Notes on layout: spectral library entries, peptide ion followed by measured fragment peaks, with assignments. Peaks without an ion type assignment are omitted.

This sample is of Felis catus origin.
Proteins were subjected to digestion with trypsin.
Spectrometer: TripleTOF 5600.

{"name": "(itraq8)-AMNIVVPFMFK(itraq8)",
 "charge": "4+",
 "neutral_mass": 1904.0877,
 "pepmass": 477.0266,
 "mz": [246.090, 305.210, 348.249, 376.164, 376.248, 451.314, 507.282, 593.332, 598.380, 621.322, 729.424, 734.414, 816.462, 833.476, 876.478, 932.559, 973.545],
 "y": [5, 13, 7, 6, 99, 64, 23, 9, 41, 100, 18, 41, 7, 15, 6, 9, 7],
 "ann": ["int. MN", "whole tag", "a1", "int. PFM", "b1", "y1", "b2", "a3", "y2", "b3", "y3", "b4", "b5-NH3", "b5", "y4", "b6", "y5"]}
Probability correct: 99%

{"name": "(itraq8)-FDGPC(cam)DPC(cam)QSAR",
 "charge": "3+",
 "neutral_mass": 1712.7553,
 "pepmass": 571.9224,
 "mz": [175.120, 305.209, 333.188, 424.286, 444.229, 452.284, 461.245, 567.304, 604.245, 606.307, 621.279, 624.325, 833.347],
 "y": [43, 22, 33, 28, 19, 54, 30, 22, 22, 23, 47, 100, 18],
 "ann": ["y1", "whole tag", "y3", "a1", "y4-NH3", "b1", "y4", "b2", "y5-NH3", "b3-H2O", "y5", "b3", "y7"]}
Probability correct: 99%